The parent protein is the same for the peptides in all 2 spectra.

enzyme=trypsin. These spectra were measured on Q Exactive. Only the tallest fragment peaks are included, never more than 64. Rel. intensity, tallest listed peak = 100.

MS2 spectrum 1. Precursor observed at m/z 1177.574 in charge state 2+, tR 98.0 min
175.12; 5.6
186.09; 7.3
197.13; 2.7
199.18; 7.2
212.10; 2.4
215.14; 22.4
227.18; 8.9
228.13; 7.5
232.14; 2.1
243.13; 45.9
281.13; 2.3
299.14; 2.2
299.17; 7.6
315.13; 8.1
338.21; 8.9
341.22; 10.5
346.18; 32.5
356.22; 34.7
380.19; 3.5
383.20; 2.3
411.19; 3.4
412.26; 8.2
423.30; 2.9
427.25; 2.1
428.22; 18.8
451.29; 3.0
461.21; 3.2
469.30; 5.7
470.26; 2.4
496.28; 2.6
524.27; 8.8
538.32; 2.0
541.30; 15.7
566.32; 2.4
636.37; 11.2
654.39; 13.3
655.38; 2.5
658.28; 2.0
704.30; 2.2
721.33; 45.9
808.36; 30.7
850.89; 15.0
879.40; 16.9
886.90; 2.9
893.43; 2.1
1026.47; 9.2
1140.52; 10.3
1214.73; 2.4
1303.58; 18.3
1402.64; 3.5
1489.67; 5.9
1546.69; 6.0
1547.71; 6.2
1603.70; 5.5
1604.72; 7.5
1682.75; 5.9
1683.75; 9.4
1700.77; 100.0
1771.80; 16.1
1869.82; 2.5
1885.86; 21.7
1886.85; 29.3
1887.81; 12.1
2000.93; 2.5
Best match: EILINAPGGSVYNFASPYDNGR
Estimated confidence: 0.99
Fragment annotation: y(1) = 175.12, internal-NA = 186.09, internal-IL-CO = 199.18, internal-PGG = 212.10, a(2) = 215.14, internal-IL = 227.18, internal-IN = 228.13, y(2) = 232.14, b(2) = 243.13, internal-PGGS = 299.14, internal-INA = 299.17, b(3)-H2O = 338.21, internal-LIN = 341.22, y(3) = 346.18, b(3) = 356.22, internal-LINA = 412.26, b(4)-H2O = 451.29, y(4) = 461.21, b(4) = 469.30, b(5)-NH3 = 566.32, b(6)-H2O = 636.37, b(6) = 654.39, y(6)-NH3 = 704.30, y(6) = 721.33, y(7) = 808.36, y(16)(2+) = 850.89, y(8) = 879.40, y(9) = 1026.47, y(10) = 1140.52, y(11) = 1303.58, y(12) = 1402.64, y(13) = 1489.67, y(14) = 1546.69, y(14) isotope = 1547.71, y(15) = 1603.70, y(15) isotope = 1604.72, y(16)-H2O = 1682.75, y(16)-NH3 = 1683.75, y(16) = 1700.77, y(17) = 1771.80, y(18) = 1885.86, y(18) isotope = 1886.85

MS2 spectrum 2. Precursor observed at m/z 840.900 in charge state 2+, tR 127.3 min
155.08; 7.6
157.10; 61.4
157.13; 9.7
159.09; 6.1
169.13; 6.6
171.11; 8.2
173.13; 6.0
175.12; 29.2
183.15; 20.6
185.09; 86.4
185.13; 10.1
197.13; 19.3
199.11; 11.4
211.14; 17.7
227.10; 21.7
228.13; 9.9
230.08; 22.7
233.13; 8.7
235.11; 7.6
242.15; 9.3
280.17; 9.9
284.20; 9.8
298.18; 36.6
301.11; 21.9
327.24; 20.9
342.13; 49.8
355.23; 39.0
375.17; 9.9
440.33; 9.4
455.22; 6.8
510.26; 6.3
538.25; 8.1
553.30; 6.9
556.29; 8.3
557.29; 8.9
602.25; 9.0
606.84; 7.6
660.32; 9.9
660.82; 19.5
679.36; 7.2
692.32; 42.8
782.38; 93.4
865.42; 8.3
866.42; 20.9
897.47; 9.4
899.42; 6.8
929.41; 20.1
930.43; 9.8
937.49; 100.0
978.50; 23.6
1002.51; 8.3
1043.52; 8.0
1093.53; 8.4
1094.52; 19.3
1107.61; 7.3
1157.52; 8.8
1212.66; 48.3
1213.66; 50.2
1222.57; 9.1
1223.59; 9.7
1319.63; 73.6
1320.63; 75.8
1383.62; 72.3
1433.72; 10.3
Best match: SPLPEDLM[+15.9949]PEFSFR
Estimated confidence: 0.99
Fragment annotation: a(2) = 157.10, y(1) = 175.12, b(2) = 185.09, b(3)-H2O = 280.17, b(3) = 298.18, internal-PED = 342.13, internal-LPED = 455.22, y(4) = 556.29, internal-PEDLM[+15.9949] = 602.25, y(11)(2+) = 692.32, y(6) = 782.38, y(7)-CH4SO = 865.42, b(8) = 899.42, y(7) = 929.41, y(8)-CH4SO = 978.50, y(9)-CH4SO = 1093.53, y(9) = 1157.52, y(10)-CH4SO = 1222.57, y(11)-CH4SO = 1319.63, y(11)-CH4SO isotope = 1320.63, y(11) = 1383.62

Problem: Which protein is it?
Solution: Chitin-binding type-1 domain-containing protein (THAPS_12594, B5YLV4, Thalassiosira pseudonana).

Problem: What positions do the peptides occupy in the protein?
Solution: EILINAPGGSVYNFASPYDNGR (237-258), SPLPEDLMPEFSFR (727-740).

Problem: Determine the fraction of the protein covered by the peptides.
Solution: 36 of the 862 residues, or 4%.